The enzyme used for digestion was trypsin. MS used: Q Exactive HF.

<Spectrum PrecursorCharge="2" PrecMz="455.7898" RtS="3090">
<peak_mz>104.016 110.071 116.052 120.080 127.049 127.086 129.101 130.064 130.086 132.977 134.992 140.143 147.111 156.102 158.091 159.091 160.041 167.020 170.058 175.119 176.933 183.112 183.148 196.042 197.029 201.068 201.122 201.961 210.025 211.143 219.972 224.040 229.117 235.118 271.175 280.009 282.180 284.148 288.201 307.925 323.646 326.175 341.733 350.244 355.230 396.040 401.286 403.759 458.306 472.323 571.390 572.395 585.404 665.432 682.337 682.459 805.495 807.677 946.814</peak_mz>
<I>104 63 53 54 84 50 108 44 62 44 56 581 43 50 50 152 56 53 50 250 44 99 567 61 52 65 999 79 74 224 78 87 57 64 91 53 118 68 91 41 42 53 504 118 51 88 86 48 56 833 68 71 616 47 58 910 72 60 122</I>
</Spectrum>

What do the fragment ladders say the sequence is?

With m/z 455.7898 and charge 2+, the precursor has a neutral mass of 909.565 Da.

y series read C-terminus first; origin at water plus a proton (19.018):
y1 175.119: +156.101 = R
y2 288.201: +113.082 = L/I
y3 401.286: +113.085 = L/I
y4 472.323: +71.037 = A
y5 585.404: +113.081 = L/I
y6 682.459: +97.055 = P
Step from the last y ion to MH+: 228.11 = a gap that could be D + L/I, or E + V

Putting the steps together: <228.11>PLALLR. This is not a full sequence. Any L could be I.

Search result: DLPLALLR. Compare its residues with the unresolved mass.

228.11: DL, 228.111 by calculation
Calculated mass 909.565 Da; observed 909.565 Da.

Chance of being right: 0.99
Fragment assignments:
  158.09 y1-NH3
  175.12 y1
  183.15 LP-CO internal
  201.12 a2
  211.14 LP internal
  229.12 b2
  271.18 y2-NH3
  282.18 PLA internal
  288.20 y2
  341.73 y6^2
  401.29 y3
  472.32 y4
  585.40 y5
  665.43 y6-NH3
  682.46 y6